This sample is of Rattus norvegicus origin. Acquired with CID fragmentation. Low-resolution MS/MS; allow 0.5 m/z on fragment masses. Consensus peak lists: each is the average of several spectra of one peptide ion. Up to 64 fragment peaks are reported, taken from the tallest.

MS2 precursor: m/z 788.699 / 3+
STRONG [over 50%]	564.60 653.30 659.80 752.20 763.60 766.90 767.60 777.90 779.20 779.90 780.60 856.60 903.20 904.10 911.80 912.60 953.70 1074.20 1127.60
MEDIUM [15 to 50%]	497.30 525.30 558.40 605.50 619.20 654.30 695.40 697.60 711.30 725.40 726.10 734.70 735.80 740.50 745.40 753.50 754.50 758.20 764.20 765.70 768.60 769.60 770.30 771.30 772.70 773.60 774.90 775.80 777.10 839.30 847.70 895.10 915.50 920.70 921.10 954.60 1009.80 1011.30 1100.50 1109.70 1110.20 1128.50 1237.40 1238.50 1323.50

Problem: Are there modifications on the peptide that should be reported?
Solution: Yes - cyclisation to pyroglutamate on Q1 and carbamidomethylation on C8.

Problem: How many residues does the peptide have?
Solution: It contains 19 residues.

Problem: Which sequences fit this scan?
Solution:
1. Q[-17.0265]YLHQWTC[+57.0215]HPDQNDVIQAK [99%]

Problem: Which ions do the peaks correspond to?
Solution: 497.30: a4; 525.30: b4; 558.40: y5; 564.60: y10++ or b13+++; 619.20: b9++; 653.30: b5; 654.30: b5 isotope; 659.80: y16+++; 697.60: y17+++; 725.40: b11++; 763.60: y13++; 839.30: b6; 856.60: y14++; 895.10: b14-H2O++; 904.10: b14++; 915.50: y8; 920.70: y15++; 953.70: b15++; 1009.80: b16++; 1074.20: b17++; 1100.50: b8; 1109.70: b18++; 1127.60: y10; 1128.50: y10 isotope; 1237.40: b9; 1238.50: b9 isotope

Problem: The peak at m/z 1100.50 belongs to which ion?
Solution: The ion observed at m/z 1100.50 is b8. It represents the first 8 residues (QYLHQWTC), charge 1+.